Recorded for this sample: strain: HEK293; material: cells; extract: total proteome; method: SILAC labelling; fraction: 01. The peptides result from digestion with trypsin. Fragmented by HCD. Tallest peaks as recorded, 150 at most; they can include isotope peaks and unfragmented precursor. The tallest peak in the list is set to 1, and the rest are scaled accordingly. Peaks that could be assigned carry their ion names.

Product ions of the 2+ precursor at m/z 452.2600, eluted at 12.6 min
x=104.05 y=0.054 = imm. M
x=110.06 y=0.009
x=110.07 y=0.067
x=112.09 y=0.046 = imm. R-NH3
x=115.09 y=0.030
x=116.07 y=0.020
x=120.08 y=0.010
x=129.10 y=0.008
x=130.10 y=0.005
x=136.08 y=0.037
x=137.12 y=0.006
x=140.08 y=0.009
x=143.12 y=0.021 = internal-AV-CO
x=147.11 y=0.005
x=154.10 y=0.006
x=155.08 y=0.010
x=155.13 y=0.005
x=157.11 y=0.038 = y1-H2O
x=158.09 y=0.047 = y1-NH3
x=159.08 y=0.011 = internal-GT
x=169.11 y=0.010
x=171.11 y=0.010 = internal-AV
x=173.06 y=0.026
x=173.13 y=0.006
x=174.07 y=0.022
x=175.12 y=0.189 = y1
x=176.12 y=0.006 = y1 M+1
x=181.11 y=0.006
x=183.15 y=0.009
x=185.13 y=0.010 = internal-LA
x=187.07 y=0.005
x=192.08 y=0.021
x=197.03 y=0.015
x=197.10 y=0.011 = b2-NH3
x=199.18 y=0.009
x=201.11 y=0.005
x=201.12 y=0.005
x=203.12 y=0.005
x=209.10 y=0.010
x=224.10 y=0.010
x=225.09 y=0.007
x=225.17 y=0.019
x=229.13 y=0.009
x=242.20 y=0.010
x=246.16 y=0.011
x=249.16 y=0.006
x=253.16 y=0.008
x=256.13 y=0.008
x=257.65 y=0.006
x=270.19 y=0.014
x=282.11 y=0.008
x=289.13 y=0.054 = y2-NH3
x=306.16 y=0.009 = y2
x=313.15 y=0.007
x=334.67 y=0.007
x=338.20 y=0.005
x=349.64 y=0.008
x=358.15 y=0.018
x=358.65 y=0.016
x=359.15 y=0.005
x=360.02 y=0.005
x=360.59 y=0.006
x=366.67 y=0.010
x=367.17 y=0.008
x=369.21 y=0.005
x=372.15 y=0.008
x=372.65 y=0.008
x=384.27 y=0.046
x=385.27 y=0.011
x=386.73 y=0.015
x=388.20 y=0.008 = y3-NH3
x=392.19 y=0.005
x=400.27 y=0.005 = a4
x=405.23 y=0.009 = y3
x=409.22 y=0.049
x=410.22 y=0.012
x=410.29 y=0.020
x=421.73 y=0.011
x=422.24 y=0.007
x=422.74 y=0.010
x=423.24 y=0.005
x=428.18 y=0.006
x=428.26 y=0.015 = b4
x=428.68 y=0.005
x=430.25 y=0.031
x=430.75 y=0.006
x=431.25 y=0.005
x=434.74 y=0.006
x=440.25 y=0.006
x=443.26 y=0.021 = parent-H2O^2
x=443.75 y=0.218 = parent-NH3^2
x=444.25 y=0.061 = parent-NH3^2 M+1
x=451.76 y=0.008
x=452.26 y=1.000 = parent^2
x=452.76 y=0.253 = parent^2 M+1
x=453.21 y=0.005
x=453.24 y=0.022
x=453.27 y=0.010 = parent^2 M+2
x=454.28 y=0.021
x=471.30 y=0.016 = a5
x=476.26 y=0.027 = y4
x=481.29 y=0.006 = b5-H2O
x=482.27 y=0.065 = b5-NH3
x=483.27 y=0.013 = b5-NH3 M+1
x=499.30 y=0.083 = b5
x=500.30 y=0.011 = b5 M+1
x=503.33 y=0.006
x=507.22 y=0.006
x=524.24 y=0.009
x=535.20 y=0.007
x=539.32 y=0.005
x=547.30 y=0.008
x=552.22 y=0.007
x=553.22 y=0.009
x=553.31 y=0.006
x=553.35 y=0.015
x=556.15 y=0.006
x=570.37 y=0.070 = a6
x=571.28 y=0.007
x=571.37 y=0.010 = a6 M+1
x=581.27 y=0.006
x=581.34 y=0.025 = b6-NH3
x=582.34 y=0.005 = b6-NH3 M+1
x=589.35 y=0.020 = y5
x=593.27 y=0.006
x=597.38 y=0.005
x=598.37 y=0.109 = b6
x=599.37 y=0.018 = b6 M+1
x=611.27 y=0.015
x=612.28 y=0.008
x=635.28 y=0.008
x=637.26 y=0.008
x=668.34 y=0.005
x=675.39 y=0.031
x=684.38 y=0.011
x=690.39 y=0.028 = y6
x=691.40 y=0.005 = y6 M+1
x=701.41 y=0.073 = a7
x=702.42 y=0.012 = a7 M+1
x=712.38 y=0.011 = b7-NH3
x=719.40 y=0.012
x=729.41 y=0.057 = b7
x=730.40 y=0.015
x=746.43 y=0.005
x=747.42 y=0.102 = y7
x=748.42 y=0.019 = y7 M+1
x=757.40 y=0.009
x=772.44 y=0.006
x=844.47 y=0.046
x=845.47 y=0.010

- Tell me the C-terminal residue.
  It is arginine (R).

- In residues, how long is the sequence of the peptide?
  Residues: 8.

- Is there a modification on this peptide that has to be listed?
  No.

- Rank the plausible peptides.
  RGTLAVMR
Posterior probability: 0.99

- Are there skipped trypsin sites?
  1: after R1.

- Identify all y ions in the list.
  y1, y2, y3, y4, y5, y6 and y7.

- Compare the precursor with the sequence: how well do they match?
  The calculated value is m/z 452.2633, and the resulting error is -7.3 ppm.